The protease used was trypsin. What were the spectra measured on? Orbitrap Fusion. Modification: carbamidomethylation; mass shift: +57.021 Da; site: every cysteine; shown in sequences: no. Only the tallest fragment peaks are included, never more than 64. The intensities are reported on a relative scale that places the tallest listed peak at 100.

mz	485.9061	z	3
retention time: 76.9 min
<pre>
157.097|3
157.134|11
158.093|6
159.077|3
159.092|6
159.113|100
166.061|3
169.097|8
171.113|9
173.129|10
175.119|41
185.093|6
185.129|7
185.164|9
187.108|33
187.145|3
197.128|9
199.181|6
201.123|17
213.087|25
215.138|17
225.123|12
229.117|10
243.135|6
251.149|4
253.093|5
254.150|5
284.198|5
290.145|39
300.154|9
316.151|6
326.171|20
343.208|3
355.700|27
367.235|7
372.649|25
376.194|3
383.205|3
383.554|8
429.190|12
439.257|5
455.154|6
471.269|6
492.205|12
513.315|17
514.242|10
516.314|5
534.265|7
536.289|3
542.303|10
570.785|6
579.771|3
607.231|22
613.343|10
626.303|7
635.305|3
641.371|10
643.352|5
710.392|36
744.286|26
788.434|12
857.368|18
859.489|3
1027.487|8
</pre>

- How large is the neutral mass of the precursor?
  1454.696 Da, which is the difference m/z − 1.00728 multiplied by 3.

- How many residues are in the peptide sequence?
  It contains 13 residues.

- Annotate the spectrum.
  158.093 y(1)-NH3; 159.113 a(2); 169.097 b(2)-H2O; 171.113 int(LG); 175.119 y(1); 187.108 b(2); 201.123 int(VE-CO); 215.138 int(EL-CO); 225.123 int(EL-H2O); 229.117 int(VE); 243.135 int(EL); 251.149 int(LH); 253.093 int(HD); 284.198 int(LGI); 290.145 y(2); 300.154 int(ELG); 316.151 b(3); 372.649 y(6)++; 429.190 y(7)++; 455.154 int(HDSD); 492.205 y(4); 514.242 y(9)++; 570.785 y(10)++; 607.231 y(5); 626.303 y(11)-H2O++; 635.305 y(11)++; 744.286 y(6); 857.368 y(7); 1027.487 y(9)

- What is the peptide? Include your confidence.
  SVELGILHDSDDR (secure)